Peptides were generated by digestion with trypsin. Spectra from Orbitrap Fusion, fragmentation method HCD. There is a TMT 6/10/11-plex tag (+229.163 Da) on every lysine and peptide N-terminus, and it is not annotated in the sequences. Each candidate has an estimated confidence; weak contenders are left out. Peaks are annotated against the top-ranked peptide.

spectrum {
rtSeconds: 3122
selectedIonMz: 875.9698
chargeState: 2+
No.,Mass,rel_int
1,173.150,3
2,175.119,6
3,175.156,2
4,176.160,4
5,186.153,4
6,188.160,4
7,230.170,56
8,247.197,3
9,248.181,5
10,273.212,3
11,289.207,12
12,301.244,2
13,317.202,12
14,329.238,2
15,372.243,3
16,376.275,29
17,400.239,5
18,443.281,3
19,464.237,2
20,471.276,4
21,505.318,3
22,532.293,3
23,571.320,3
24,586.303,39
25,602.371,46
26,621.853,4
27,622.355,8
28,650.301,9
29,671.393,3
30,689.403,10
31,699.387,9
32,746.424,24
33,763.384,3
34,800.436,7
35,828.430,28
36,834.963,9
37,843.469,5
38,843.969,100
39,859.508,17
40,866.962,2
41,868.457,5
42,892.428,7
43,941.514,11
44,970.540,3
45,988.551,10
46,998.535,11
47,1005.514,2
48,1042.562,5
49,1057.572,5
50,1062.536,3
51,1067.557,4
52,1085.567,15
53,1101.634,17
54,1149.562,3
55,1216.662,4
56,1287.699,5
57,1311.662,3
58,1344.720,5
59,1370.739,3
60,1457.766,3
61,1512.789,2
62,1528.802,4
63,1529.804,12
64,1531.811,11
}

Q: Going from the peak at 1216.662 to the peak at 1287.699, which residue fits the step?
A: Gap 71.037: alanine (A), residue mass 71.037.

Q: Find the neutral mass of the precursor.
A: 1749.925 Da, i.e. (m/z − 1.00728) × 2.

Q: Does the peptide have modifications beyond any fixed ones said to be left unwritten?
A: Yes. What should be reported: oxidation on M2.

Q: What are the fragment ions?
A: 376.275: y1 +K, 505.318: y2 +E, 602.371: y3 +P, 689.403: y4 +S, 746.424: y5 +G, 859.508: y6 +L, 988.551: y7 +E, 1101.634: y8 +L, 1216.662: y9 +D, 1287.699: y10 +A, 317.202: b1 +S, 464.237: b2 +M[+15.9949], 650.301: b4 +AD, 763.384: b5 +L, 892.428: b6 +E, 1005.514: b7 +L, 1062.536: b8 +G, 1149.562: b9 +S, 671.393: y4-H2O, 970.540: y7-H2O, 1370.739: y11-CH4SO, 400.239: b2-CH4SO, 471.276: b3-CH4SO, 586.303: b4-CH4SO, 699.387: b5-CH4SO, 828.430: b6-CH4SO, 941.514: b7-CH4SO, 998.535: b8-CH4SO, 1085.567: b9-CH4SO, 1311.662: b11-CH4SO, 289.207: a1, 843.969: precursor-CH4SO++, 866.962: precursor-H2O++, 230.170: intact tag

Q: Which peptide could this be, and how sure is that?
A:
  SM[+15.9949]ADLELGSPEK, probability 0.99